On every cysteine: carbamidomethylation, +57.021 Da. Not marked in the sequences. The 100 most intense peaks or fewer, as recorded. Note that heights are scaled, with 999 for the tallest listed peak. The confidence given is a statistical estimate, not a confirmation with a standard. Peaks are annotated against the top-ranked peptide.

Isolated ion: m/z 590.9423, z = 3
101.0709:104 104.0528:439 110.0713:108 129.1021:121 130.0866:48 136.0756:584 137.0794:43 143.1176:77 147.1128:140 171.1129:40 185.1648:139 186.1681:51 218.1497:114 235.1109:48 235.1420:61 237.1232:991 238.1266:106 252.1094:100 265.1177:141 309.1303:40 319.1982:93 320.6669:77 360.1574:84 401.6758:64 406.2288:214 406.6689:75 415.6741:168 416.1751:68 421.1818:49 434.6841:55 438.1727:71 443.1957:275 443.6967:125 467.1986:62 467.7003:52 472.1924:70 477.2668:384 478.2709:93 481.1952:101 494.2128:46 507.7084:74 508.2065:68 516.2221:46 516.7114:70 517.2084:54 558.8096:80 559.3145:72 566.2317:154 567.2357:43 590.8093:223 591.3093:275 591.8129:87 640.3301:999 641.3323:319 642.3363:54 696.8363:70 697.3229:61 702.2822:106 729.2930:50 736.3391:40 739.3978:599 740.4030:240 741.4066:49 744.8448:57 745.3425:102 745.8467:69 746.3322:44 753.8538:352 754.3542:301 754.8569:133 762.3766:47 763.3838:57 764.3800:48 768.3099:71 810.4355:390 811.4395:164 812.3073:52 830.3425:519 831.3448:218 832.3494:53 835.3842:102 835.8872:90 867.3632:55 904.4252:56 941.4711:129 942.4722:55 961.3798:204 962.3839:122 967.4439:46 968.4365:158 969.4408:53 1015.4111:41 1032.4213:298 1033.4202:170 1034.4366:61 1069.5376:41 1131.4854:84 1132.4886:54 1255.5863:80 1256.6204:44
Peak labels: 147.1128 y1, 218.1497 y2, 319.1982 y3, 406.2288 y4, 477.2668 y5, 640.3301 y6, 320.6669 y6²⁺, 739.3978 y7, 810.4355 y8, 941.4711 y9, 1069.5376 y10, 1255.5863 y12, 696.8363 y13²⁺, 753.8538 y15²⁺, 835.3842 y16²⁺, 265.1177 b2, 516.2221 b5, 702.2822 b7, 830.3425 b8, 415.6741 b8²⁺, 961.3798 b9, 481.1952 b9²⁺, 1032.4213 b10, 516.7114 b10²⁺, 1131.4854 b11, 129.1021 y1-H2O, 130.0866 y1-NH3, 744.8448 y15-H2O²⁺, 745.3425 y15-NH3²⁺, 406.6689 b8-H2O²⁺, 472.1924 b9-H2O²⁺, 507.7084 b10-H2O²⁺, 237.1232 a2, 143.1176 AV-CO internal, 171.1129 AV internal, 252.1094 GGH internal, 309.1303 GGHG internal, 101.0709 Imm-Q, 104.0528 Imm-M, 110.0713 Imm-H, 136.0756 Imm-Y, 137.0794 Imm-Y isotope, 238.1266 a2 isotope, 416.1751 b8²⁺ isotope, 478.2709 y5 isotope, 508.2065 b10-H2O²⁺ isotope, 517.2084 b10²⁺ isotope, 641.3323 y6 isotope, 642.3363 y6 2nd isotope, 740.4030 y7 isotope, 741.4066 y7 2nd isotope, 745.8467 y15-NH3²⁺ isotope, 754.3542 y15²⁺ isotope, 754.8569 y15²⁺ 2nd isotope, 811.4395 y8 isotope, 831.3448 b8 isotope, 832.3494 b8 2nd isotope, 835.8872 y16²⁺ isotope, 942.4722 y9 isotope, 962.3839 b9 isotope, 1033.4202 b10 isotope, 1132.4886 b11 isotope
Proposed sequence: TYGGHGEQMAVYASTAK
Reliability: confident
PTMs: none
Monoisotopic mass: 1769.8043 Da
Precursor mass error: +0.4 ppm
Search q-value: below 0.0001
Neutral mass: 1769.805 Da
Order not fixed by the main ion series: G6-E7

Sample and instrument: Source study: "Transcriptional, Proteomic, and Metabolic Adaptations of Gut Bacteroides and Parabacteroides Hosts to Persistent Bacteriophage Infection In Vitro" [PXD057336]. The study asks how gut Bacteroides and Parabacteroides hosts adapt to persistent phage infection (crAss-like and other phages), allowing phage and host to coexist. Four phage-host pairs were serially co-cultured with phage, or without phage as controls, for 5 days in FAB medium, with 4 biological replicates each. Cell pellets and culture supernatants were collected at mid-log phase on day 5 for proteomics. The sample was digested using trypsin. Instrument = Orbitrap Exploris 480; fragmentation = HCD.